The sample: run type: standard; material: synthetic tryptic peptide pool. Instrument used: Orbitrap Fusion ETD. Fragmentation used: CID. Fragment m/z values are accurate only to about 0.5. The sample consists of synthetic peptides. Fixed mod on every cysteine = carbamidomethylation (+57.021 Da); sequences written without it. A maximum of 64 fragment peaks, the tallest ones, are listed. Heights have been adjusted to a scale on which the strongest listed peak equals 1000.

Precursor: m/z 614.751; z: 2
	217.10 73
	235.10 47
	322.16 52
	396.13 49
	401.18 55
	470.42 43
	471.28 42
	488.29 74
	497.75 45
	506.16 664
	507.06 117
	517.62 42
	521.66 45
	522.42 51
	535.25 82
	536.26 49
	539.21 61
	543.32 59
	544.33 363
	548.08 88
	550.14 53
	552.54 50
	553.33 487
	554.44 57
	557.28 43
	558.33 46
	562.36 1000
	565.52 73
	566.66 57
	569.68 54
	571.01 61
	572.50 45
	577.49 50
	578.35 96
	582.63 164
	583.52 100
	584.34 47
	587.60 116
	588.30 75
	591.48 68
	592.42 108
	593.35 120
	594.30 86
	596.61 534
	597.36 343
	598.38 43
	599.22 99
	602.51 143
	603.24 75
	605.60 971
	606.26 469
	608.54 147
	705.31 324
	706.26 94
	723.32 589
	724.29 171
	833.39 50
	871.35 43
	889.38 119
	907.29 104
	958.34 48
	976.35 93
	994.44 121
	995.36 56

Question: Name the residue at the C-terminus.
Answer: It is serine (S).

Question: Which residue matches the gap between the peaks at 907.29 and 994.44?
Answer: They sit 87.15 apart, and that matches serine (S) (residue mass 87.03).

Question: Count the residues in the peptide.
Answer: Number of residues: 11.

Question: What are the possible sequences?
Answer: EEHPTEPSSES (0.99)

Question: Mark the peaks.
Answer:
ion	m/z
y2	235.10
y3	322.16
y5	506.16
y8	833.39
b3	396.13
b6	723.32
b8	907.29
b9	994.44
b10(2+)	562.36
y2-H2O	217.10
y5-H2O	488.29
b6-H2O	705.31
b8-H2O	889.38
b9-H2O	976.35
prec-H2O(2+)	605.60
y5 M+1	507.06
b6-H2O M+1	706.26
b6 M+1	724.29
b9 M+1	995.36

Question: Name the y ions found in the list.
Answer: y2, y3, y5 and y8.

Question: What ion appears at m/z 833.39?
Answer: At m/z 833.39 the ion is y8, which denotes the last 8 residues (PTEPSSES), charge 1+.

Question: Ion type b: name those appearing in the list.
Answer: b3, b6, b8, b9 and b10.